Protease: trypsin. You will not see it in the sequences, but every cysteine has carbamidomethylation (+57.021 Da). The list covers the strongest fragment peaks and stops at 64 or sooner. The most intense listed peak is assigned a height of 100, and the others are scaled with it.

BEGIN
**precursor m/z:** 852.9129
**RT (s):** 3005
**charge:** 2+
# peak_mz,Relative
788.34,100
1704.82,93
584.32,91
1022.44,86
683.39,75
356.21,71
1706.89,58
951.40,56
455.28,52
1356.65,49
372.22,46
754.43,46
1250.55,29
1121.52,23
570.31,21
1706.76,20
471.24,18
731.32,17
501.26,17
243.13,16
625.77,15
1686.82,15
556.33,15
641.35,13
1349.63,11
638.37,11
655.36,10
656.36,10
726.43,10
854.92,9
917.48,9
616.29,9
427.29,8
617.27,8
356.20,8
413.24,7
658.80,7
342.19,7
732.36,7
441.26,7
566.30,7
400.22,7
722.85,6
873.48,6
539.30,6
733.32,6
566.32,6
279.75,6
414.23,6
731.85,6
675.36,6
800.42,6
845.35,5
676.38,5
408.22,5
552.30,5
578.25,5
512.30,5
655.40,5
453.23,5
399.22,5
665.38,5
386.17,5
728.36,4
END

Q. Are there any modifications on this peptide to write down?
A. No modification to report.

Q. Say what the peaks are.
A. 372.22 (y3), 501.26 (y4), 616.29 (y5), 731.32 (y6), 788.34 (y7), 951.40 (y8), 1022.44 (y9), 1121.52 (y10), 1250.55 (y11), 625.77 (y11^2), 1349.63 (y12), 731.85 (y13^2), 243.13 (b2), 356.21 (b3), 455.28 (b4), 584.32 (b5), 683.39 (b6), 754.43 (b7), 917.48 (b8), 617.27 (y11-NH3^2), 722.85 (y13-H2O^2), 566.32 (b5-H2O), 665.38 (b6-H2O), 427.29 (a4), 556.33 (a5), 1704.82 (p), 399.22 (VEVA internal), 441.26 (LVEV internal), 471.24 (ELVE internal)

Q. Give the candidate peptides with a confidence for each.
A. LELVEVAYGDDEPQK
Confidence in the match: 99%